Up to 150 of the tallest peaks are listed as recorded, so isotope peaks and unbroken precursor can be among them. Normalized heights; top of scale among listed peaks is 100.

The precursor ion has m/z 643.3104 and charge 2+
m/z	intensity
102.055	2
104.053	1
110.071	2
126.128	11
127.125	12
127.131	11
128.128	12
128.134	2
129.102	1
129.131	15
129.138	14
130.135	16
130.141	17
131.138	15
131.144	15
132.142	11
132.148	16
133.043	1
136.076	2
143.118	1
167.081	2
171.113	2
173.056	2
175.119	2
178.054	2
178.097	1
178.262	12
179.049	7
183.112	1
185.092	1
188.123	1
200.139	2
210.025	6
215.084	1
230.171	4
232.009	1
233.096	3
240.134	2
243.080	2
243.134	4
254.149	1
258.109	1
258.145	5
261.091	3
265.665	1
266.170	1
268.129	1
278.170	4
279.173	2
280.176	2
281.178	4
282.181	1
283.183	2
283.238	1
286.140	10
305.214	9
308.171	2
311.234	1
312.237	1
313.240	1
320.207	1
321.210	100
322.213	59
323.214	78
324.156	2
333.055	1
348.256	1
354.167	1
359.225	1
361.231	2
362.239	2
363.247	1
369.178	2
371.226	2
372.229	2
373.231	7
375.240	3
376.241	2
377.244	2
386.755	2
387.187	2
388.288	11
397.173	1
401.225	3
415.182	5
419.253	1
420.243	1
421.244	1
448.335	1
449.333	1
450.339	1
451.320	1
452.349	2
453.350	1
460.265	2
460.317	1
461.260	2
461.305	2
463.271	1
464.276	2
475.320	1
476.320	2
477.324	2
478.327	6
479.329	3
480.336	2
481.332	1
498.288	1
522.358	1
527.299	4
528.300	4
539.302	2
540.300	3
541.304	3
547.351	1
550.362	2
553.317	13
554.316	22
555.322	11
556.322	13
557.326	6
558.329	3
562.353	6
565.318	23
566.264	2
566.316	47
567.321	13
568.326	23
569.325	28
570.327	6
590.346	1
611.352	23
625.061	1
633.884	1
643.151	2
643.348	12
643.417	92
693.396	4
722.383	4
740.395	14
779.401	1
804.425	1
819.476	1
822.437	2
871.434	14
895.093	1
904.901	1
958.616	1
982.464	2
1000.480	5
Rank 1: DGLEMEK(tmtpro)C(cam) (confident)
Theoretical neutral mass: 1284.6015 Da | Cleavages seen: 6 of 7 | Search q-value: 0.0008 | Measured neutral mass: 1284.606 Da
Labelled peaks: 611.35 y2, 130.14 reporter ion, 132.15 reporter ion, 130.14 reporter ion, 131.14 reporter ion, 129.13 reporter ion, 131.14 reporter ion, 740.40 y3, 129.14 reporter ion, 871.43 y4, 128.13 reporter ion, 127.13 reporter ion, 132.14 reporter ion, 127.13 reporter ion, 126.13 reporter ion, 286.14 b3, 305.21 whole tag, 179.05 y1, 1000.48 y5, 415.18 b4, 258.15 a3, 722.38 y3-H2O, 102.06 imm. E, 173.06 b2, 387.19 a4, 982.46 y5-H2O, 128.13 reporter ion, 133.04 imm. C(cam), 268.13 b3-H2O, 397.17 b4-H2O, 104.05 imm. M

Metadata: Sample origin: Mus musculus. Recorded for this sample: material: heart. The sample was digested using trypsin. Spectra were recorded on Orbitrap Fusion Lumos using HCD fragmentation.